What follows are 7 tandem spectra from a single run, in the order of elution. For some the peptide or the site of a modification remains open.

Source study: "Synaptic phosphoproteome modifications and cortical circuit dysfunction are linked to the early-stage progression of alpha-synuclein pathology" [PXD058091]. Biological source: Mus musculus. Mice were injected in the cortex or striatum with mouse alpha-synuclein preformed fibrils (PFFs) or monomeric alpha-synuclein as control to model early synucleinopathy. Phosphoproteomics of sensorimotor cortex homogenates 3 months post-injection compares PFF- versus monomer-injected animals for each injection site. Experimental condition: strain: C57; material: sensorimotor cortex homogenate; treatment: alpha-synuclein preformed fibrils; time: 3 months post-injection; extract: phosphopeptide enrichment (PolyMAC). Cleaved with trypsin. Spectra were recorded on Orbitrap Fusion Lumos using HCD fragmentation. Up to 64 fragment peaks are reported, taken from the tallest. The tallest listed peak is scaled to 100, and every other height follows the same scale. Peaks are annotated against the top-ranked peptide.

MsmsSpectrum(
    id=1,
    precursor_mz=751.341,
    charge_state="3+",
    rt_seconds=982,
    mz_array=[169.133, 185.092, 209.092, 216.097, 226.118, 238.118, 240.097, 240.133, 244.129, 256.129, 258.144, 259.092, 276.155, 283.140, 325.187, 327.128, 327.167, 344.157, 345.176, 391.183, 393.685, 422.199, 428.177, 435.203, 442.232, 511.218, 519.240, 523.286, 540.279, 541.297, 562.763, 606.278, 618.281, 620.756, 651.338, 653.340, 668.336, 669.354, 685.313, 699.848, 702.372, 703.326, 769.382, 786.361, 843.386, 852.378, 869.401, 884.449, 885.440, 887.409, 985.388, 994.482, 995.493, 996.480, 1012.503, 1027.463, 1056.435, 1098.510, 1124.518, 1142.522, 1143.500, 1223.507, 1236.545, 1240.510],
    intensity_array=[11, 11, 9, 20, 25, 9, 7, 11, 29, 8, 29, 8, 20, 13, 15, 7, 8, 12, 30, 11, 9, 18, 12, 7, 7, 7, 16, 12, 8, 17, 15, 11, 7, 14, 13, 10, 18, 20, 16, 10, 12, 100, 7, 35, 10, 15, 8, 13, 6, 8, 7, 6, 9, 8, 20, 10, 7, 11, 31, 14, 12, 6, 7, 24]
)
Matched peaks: 276.155 [y2], 391.183 [y3], 519.240 [y5], 606.278 [y6], 703.326 [y7], 985.388 [y9], 1056.435 [y10], 1240.510 [y12], 620.756 [y12^2], 244.129 [b2], 345.176 [b3], 442.232 [b4], 541.297 [b5], 669.354 [b6], 884.449 [b8], 1012.503 [b9], 258.144 [y2-H2O], 685.313 [y7-H2O], 786.361 [y8-H3PO4], 393.685 [y8-H3PO4^2], 887.409 [y9-H3PO4], 1142.522 [y12-H3PO4], 226.118 [b2-H2O], 327.167 [b3-H2O], 523.286 [b5-H2O], 651.338 [b6-H2O], 994.482 [b9-H2O], 995.493 [b9-NH3], 185.092 [int(PS)], 216.097 [int(QS)], 238.118 [int(PSA-H2O)], 256.129 [int(PSA)], 325.187 [int(PVQ)], 344.157 [int(QSQ)], 428.177 [int(PSGAD)], 540.279 [int(PVQSQ)], 668.336 [int(PVQSQQ)]
Proposed sequence: DKTPVQSQQPSATT(+79.97)PSGADEK
Confidence: very strong, 98%

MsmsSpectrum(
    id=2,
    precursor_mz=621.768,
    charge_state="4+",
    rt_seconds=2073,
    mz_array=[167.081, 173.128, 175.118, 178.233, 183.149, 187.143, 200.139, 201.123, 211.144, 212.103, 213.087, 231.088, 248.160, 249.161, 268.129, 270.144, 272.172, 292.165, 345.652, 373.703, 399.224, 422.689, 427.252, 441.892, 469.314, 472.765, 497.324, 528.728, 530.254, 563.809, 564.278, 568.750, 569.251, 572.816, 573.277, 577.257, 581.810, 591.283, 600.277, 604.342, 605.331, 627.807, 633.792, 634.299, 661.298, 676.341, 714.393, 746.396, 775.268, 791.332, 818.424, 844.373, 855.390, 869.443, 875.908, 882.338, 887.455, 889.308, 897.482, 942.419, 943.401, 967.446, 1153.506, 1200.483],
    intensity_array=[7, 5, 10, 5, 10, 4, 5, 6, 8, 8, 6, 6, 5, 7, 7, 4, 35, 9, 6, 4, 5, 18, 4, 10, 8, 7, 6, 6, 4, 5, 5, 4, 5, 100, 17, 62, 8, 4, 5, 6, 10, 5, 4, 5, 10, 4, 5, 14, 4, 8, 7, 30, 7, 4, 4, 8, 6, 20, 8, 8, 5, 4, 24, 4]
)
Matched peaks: 175.118 [y1], 272.172 [y2], 530.254 [y4], 661.298 [y5], 855.390 [y7], 942.419 [y8], 528.728 [y9^2], 1153.506 [y10], 577.257 [y10^2], 633.792 [y11^2], 292.165 [b2], 775.268 [b6], 889.308 [b7], 568.750 [y10-NH3^2], 791.332 [b7-H3PO4], 569.251 [y10-NH3^2 isotope], 634.299 [y11^2 isotope]
Proposed sequence: KYS(+79.97)NSDNVETIPNSGHMEEPR
Confidence: weak, 45%
Could also be: KYSNS(+79.97)DNVETIPNSGHMEEPR - weak, 45%; KY(+79.97)SNSDNVETIPNSGHMEEPR - very weak, 5%

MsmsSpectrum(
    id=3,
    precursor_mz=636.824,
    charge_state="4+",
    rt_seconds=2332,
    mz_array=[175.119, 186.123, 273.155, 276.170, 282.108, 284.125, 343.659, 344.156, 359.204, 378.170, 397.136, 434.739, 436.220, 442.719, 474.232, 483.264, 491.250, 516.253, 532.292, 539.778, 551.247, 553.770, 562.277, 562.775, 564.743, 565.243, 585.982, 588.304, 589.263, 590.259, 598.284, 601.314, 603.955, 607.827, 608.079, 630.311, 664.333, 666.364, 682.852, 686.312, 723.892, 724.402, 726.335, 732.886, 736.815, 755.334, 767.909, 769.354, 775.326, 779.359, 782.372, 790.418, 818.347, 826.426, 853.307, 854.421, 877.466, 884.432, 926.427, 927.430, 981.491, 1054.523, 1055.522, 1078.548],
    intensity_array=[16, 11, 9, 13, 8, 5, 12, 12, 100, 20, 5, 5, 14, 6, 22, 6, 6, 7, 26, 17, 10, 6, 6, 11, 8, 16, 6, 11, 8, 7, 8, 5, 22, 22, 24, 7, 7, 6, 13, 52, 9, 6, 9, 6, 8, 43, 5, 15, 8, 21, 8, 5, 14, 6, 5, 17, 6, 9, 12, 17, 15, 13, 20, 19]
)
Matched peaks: 532.292 [y4], 854.421 [b8], 682.852 [b13^2], 767.909 [b15^2], 1055.522 [b20^2], 790.418 [b8-CH4SO], 826.426 [a8]
Proposed sequence: M(+15.99)ERPGPGIKPGEVVATS(+79.97)PLPC(+57.02)KK
Confidence: moderate, 75%
Could also be: M(+15.99)ERPGPGIKPGEVVAT(+79.97)SPLPC(+57.02)KK - very weak, 15%; something unlisted - very weak, 10%

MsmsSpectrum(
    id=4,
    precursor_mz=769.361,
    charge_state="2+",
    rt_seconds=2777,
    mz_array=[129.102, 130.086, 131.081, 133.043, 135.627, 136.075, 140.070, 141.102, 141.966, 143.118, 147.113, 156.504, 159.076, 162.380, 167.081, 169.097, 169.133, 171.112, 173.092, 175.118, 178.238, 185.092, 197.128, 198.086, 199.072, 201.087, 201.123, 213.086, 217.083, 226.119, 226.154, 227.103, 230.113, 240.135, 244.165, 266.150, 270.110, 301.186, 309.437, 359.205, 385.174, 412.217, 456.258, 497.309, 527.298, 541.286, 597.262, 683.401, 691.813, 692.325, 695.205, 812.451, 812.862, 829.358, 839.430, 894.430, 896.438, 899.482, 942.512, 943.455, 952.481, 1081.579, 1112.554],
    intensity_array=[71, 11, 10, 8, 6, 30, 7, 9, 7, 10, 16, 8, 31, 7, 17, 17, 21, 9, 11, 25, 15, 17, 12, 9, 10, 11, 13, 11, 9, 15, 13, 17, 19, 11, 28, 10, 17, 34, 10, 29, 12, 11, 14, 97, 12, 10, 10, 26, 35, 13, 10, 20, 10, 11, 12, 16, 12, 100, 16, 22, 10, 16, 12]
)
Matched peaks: 147.113 [y1], 244.165 [y2], 301.186 [y3], 497.309 [y5], 683.401 [y7], 812.451 [y8], 899.482 [y9], 159.076 [b2], 230.113 [b3], 129.102 [y1-H2O], 130.086 [y1-NH3], 226.154 [y2-H2O], 1081.579 [y11-H3PO4], 131.081 [a2]
Proposed sequence: SAAES(+79.97)ISESVPVGPK
Confidence: very strong, 99%

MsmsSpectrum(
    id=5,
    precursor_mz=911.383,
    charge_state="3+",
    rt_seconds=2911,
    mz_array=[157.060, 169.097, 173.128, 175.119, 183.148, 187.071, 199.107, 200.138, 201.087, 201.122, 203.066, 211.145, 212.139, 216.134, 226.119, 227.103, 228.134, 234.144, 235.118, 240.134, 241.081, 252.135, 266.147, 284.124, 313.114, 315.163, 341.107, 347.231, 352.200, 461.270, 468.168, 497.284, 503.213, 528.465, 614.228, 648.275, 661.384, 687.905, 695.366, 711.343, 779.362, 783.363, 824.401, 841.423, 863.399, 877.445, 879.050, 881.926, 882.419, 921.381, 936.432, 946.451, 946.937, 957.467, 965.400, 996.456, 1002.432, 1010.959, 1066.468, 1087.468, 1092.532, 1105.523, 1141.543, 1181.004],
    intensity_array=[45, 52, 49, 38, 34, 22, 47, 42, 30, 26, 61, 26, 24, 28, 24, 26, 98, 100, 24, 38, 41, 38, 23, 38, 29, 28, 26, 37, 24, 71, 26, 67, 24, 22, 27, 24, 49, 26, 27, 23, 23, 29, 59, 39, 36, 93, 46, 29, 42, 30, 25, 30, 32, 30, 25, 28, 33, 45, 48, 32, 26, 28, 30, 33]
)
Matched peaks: 234.144 [y2], 347.231 [y3], 461.270 [y4], 661.384 [y6], 695.366 [y12^2], 824.401 [y14^2], 881.926 [y15^2], 946.451 [y16^2], 1010.959 [y17^2], 203.066 [b2], 216.134 [y2-H2O], 1002.432 [y17-NH3^2], 1066.468 [y18-NH3^2], 284.124 [b3-H2O], 315.163 [int(SIN)]
Proposed sequence: SDVS(+79.97)DQEEDEESERC(+57.02)PVSINLSK
Confidence: moderate, 65%
Could also be: S(+79.97)DVSDQEEDEESERC(+57.02)PVSINLSK - very weak, 25%

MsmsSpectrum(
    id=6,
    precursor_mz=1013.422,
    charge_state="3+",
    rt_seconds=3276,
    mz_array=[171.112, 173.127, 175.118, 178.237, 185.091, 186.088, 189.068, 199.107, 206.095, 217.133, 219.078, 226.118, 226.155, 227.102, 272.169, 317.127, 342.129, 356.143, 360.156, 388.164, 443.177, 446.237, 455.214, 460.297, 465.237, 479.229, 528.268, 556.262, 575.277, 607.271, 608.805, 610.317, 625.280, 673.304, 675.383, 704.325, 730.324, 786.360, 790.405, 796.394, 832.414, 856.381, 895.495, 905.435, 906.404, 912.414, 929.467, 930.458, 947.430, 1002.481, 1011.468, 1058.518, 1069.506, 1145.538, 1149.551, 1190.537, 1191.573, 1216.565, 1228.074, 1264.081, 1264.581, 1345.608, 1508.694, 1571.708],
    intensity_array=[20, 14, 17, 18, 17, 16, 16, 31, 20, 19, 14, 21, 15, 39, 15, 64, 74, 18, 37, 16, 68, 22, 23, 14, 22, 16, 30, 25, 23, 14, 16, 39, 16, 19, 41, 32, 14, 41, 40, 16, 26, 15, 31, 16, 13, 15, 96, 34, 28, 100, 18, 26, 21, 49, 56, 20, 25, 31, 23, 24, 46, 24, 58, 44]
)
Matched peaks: 675.383 [y6], 790.405 [y7], 905.435 [y8], 1002.481 [y9], 1149.551 [y10], 575.277 [y10^2], 1264.581 [y11], 1508.694 [y13], 189.068 [b2], 317.127 [b3], 388.164 [b4], 360.156 [int(PFD)]
Proposed sequence: MGQAGS(+79.97)TIS(+79.97)NSHAQPFDFPDDSQNAKK
Confidence: very weak, 20%
Could also be: MGQAGS(+79.97)T(+79.97)ISNSHAQPFDFPDDSQNAKK - very weak, 20%; MGQAGSTIS(+79.97)NS(+79.97)HAQPFDFPDDSQNAKK - very weak, 15%; MGQAGST(+79.97)IS(+79.97)NSHAQPFDFPDDSQNAKK - very weak, 10%; something unlisted - very weak, 35%

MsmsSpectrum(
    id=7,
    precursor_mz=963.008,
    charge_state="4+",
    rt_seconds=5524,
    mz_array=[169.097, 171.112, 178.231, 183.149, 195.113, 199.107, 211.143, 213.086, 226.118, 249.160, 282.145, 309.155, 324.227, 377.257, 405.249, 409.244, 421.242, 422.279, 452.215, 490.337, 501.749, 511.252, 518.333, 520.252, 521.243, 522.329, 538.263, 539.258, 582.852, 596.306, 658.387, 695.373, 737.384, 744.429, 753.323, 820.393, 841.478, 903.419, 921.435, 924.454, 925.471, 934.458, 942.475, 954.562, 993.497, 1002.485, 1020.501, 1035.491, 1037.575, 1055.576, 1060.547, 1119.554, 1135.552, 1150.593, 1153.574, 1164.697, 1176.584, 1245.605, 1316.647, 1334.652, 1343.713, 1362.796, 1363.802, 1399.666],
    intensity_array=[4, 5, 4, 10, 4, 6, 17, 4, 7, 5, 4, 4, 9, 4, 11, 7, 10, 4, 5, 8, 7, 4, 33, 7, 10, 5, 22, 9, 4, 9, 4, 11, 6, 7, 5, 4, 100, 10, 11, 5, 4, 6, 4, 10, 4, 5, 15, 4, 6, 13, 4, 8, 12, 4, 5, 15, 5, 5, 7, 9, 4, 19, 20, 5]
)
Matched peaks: 744.429 [y8], 841.478 [y9], 421.242 [y9^2], 954.562 [y10], 1164.697 [y12], 582.852 [y12^2], 1362.796 [y14], 1153.574 [b11], 309.155 [b4-H3PO4], 538.263 [b6-H3PO4], 1135.552 [b11-H2O], 282.145 [int(PPS)], 324.227 [int(PLL)], 405.249 [int(PPPL)], 409.244 [int(PTPL)], 518.333 [int(PPPLL)], 522.329 [int(PTPLL)], 1363.802 [y14 isotope]
Proposed sequence: AS(+79.97)PATQPPPLLPPSTPGPDATVVGSAPTPLLPPSATAAVK
Confidence: weak, 50%
Could also be: ASPAT(+79.97)QPPPLLPPSTPGPDATVVGSAPTPLLPPSATAAVK - very weak, 10%; something unlisted - weak, 40%